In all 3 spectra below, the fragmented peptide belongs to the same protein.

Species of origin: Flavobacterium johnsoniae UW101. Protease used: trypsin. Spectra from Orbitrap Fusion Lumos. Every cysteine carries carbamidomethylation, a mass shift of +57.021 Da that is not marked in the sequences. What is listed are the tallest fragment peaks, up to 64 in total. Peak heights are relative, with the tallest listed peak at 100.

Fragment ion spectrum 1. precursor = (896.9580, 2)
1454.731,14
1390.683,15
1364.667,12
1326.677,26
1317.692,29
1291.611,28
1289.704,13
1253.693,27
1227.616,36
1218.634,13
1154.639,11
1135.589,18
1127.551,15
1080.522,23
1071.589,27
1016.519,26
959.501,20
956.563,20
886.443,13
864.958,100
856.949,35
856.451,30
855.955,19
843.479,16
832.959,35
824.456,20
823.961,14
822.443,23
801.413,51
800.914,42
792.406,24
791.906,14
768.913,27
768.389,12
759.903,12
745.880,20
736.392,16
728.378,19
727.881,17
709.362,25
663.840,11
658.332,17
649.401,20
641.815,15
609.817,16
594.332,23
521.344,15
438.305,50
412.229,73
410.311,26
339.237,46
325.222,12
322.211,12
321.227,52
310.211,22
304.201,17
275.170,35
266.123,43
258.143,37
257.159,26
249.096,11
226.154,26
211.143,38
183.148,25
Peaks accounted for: 275.170 y2 +QK, 412.229 y3 +H, 658.332 y5 +M(ox)V, 886.443 y7 +LD, 1080.522 y9 +GH, 226.154 b2 +KP, 339.237 b3 +I, 438.305 b4 +V, 1135.589 b10, 641.815 b11^2 +M(ox), 257.159 y2-H2O, 258.143 y2-NH3, 594.332 y5-CH4SO, 709.362 y6-CH4SO, 822.443 y7-CH4SO, 959.501 y8-CH4SO, 1016.519 y9-CH4SO, 1291.611 y11-CH4SO, 1390.683 y12-CH4SO, 321.227 b3-H2O, 322.211 b3-NH3, 521.344 b5-CH4SO, 649.401 b6-CH4SO, 843.479 b8-CH4SO, 956.563 b9-CH4SO, 1071.589 b10-CH4SO, 1317.692 b12-CH4SO, 1364.667 b12-NH3, 410.311 a4, 864.958 precursor-CH4SO^2, 310.211 PIV internal
Plausible peptides:
- KPIVM(ox)QGHLDM(ox)VHQK, confident, 99%

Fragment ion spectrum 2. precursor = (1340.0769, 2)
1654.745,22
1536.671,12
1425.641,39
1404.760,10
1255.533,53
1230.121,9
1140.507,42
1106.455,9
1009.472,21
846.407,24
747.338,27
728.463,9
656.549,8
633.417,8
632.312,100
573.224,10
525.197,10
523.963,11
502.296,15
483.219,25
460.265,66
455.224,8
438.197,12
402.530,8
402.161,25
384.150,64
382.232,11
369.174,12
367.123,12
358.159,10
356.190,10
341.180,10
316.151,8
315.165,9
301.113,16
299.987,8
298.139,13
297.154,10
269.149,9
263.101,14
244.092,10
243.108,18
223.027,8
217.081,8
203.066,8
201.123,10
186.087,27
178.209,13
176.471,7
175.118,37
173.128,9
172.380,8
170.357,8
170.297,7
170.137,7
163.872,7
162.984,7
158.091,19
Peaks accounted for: 175.118 y1 +R, 460.265 y3 +WV, 632.312 y5 +GD, 747.338 y6 +D, 846.407 y7 +V, 1009.472 y8 +Y, 1140.507 y9 +M, 1255.533 y10 +D, 1425.641 y12 +GI, 1654.745 y14 +TQ, 186.087 b2 +NA, 301.113 b3 +D, 402.161 b4 +T, 1536.671 y13-NH3, 384.150 b4-H2O, 483.219 b5-H2O, 158.091 a2, 173.128 TV-CO internal, 201.123 TV internal, 217.081 DT internal, 263.101 FD internal, 298.139 DTV-H2O internal, 316.151 DTV internal, 525.197 FDFD internal
Plausible peptides:
- NADTVFDFDTQGIDMYVDGDWVR, confident, 99%

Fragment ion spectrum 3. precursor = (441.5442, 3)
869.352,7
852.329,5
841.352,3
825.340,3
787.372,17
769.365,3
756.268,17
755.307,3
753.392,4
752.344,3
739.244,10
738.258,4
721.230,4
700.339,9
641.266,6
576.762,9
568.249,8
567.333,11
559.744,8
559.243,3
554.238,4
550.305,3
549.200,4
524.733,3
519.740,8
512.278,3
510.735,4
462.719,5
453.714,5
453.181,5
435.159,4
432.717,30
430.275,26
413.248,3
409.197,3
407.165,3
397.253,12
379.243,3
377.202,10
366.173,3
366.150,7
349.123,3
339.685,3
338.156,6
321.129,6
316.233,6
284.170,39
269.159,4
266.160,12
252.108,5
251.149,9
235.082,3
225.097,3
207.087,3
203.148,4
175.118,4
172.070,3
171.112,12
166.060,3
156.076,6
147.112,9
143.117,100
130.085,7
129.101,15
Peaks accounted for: 147.112 y1 +K, 284.170 y2 +H, 397.253 y3 +I, 512.278 y4 +D, 700.339 y6 +GM, 787.372 y7 +S, 462.719 y8^2 +H, 519.740 y10^2 +GG, 576.762 y11^2 +N, 171.112 b2 +GL, 129.101 y1-H2O, 130.085 y1-NH3, 266.160 y2-H2O, 379.243 y3-H2O, 769.365 y7-H2O, 453.714 y8-H2O^2, 510.735 y10-H2O^2, 568.249 y11-NH3^2, 143.117 a2, 172.070 NG internal, 207.087 HS-H2O internal, 225.097 HS internal, 251.149 IH internal, 252.108 GGH internal, 366.150 NGGH internal, 366.173 DIH internal
Plausible peptides:
- GLNGGHSGMDIHK, confident, 99%

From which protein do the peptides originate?
Cytosol non-specific dipeptidase (Fjoh_2400, A5FH86).

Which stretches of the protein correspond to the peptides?
KPIVMQGHLDMVHQK (70-84), NADTVFDFDTQGIDMYVDGDWVR (85-107), GLNGGHSGMDIHK (211-223).

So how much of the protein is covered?
Together they cover 51 out of 486 residues (10%).